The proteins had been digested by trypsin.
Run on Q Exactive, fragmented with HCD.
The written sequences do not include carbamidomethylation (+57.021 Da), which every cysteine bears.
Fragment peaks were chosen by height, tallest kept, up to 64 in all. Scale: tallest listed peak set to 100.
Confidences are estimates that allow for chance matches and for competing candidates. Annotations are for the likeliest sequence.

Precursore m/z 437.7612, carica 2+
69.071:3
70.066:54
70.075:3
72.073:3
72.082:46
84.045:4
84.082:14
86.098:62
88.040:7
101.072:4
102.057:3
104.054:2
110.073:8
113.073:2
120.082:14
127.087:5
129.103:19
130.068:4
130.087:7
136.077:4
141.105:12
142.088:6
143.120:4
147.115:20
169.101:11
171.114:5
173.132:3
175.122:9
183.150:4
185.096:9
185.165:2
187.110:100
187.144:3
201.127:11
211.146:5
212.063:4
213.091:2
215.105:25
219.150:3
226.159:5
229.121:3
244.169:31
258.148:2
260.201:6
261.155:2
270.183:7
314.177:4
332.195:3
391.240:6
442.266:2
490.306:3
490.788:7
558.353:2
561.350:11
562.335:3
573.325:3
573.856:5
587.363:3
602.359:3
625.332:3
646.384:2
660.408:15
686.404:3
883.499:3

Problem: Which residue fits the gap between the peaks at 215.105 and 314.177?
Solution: Taking the difference yields 99.072, in agreement with valine (V), residue mass 99.068.

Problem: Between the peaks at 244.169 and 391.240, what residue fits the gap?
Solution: Delta = 147.071; match: phenylalanine (F) (residue mass 147.068).

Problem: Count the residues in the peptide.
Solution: The peptide is 8 residues long.

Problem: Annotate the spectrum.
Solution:
70.066 → imm P
72.082 → imm V
84.082 → imm K-NH3
88.040 → a1
120.082 → imm F
129.103 → y1-H2O
130.087 → y1-NH3
143.120 → internal VA-CO
147.115 → y1
171.114 → internal VA
187.110 → a2
215.105 → b2
226.159 → y2-H2O
244.169 → y2
270.183 → internal VVA
314.177 → b3
391.240 → y3
490.306 → y4
561.350 → y5
660.408 → y6

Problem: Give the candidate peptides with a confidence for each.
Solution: DVVAVFPK
Probability correct: 0.99

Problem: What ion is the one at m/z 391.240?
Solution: The annotation at m/z 391.240 is y3, which stands for the last 3 residues (FPK), charge 1+.

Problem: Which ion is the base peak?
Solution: The peak at m/z 187.110 comes from a2, that is, the first 2 residues (DV), charge 1+, minus CO.

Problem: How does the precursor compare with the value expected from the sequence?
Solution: That is an error of +13.5 ppm, since the calculated m/z is 437.7553.